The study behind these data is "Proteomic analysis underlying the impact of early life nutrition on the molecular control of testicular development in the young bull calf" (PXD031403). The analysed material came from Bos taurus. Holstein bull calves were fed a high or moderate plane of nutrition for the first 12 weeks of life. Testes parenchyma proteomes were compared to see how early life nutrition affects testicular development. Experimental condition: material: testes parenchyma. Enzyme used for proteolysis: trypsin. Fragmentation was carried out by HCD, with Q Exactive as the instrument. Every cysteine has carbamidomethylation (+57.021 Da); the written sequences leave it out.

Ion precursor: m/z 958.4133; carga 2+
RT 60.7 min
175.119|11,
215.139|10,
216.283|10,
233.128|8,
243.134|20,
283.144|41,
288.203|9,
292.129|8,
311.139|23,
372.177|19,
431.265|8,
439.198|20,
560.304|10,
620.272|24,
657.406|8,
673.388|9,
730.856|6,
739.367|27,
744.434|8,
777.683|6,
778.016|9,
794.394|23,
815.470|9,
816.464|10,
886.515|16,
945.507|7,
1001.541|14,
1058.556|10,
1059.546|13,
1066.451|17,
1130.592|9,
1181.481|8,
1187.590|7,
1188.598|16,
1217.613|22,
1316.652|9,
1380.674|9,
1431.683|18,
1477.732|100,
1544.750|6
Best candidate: no peptide assigned
Neutral mass: 1914.812 Da